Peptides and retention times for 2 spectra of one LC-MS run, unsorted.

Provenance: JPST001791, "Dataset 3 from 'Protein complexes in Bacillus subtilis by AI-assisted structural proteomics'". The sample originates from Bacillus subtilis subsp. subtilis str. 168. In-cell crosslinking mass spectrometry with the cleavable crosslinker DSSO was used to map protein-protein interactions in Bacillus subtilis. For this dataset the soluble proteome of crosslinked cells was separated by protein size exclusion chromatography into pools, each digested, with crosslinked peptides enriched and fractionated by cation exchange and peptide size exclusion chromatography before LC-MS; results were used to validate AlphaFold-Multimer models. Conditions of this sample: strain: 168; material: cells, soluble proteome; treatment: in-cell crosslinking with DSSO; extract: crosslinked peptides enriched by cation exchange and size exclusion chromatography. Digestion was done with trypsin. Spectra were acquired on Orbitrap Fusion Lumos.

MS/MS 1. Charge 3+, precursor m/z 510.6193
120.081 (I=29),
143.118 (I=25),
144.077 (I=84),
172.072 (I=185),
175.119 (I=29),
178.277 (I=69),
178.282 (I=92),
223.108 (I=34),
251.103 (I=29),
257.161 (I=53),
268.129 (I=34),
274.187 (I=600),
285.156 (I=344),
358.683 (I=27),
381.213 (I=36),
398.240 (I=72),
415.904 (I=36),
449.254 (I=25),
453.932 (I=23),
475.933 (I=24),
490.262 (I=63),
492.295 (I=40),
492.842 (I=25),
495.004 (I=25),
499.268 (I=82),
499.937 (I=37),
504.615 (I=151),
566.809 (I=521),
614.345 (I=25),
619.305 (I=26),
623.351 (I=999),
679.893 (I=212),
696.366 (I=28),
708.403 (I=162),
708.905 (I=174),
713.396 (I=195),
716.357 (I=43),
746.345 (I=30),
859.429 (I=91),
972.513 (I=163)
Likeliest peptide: NGLLIRFPETDVR
Confidence: 0.99
Assigned peaks:
- 120.081: immonium F
- 144.077: a2
- 172.072: b2
- 175.119: y1
- 257.161: a3
- 268.129: b3-NH3
- 274.187: y2
- 285.156: b3
- 358.683: y6²⁺
- 381.213: b4-NH3
- 398.240: b4
- 415.904: y10³⁺
- 490.262: y4
- 504.615: p-H2O³⁺
- 566.809: y9²⁺
- 614.345: y10-H2O²⁺
- 619.305: y5
- 623.351: y10²⁺
- 679.893: y11²⁺
- 708.403: y12²⁺
- 708.905: y12²⁺ 13C
- 716.357: y6
RT (min): 43.2

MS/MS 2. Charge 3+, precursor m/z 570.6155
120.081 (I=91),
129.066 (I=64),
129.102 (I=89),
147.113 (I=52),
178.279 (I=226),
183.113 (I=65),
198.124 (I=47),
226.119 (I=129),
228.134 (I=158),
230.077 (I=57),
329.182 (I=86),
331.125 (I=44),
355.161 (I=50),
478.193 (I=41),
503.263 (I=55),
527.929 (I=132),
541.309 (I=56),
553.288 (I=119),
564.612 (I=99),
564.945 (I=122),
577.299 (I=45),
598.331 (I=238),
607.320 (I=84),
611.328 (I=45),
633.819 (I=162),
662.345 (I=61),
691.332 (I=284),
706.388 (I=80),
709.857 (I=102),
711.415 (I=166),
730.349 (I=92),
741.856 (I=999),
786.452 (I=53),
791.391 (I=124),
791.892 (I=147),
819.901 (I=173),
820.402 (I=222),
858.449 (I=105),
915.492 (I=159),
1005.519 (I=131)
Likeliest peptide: AGVTDNFFM[Oxidation]IGGHSLK
Confidence: 0.99
Assigned peaks:
- 120.081: immonium F
- 129.066: b2
- 129.102: y1-H2O
- 147.113: y1
- 228.134: b3
- 230.077: internal DN
- 329.182: b4
- 331.125: internal TDN
- 478.193: internal TDNF
- 503.263: y9²⁺
- 527.929: y14³⁺
- 541.309: y5
- 564.612: p-H2O³⁺
- 564.945: p-NH3³⁺
- 598.331: y6
- 633.819: y11²⁺
- 691.332: y12²⁺
- 709.857: y13-CH4SO²⁺
- 711.415: y7
- 741.856: y13²⁺
- 791.391: y14²⁺
- 791.892: y14²⁺ 13C
- 819.901: y15²⁺
- 820.402: y15²⁺ 13C
- 858.449: y8
- 1005.519: y9
RT (min): 44.2